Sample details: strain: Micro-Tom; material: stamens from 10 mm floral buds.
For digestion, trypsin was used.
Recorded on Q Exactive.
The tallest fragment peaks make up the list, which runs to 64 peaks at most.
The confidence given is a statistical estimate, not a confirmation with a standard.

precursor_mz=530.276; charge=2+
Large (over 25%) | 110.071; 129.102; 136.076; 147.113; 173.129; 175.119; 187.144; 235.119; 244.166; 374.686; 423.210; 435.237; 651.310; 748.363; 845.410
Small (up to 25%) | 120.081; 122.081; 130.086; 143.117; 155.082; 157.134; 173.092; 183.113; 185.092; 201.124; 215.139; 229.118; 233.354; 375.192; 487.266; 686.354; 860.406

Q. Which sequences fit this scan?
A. TIPPSEPYR - 0.99

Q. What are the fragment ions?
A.
- imm(Y), 136.076
- y1, 175.119
- int(PS), 185.092
- a2, 187.144
- b2, 215.139
- y6²⁺, 374.686
- y7²⁺, 423.210
- y3, 435.237
- y5, 651.310
- y6, 748.363
- y7, 845.410

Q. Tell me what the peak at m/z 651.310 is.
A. m/z 651.310 is due to y5, that is, the last 5 residues (SEPYR), charge 1+.

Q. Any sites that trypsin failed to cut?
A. None present.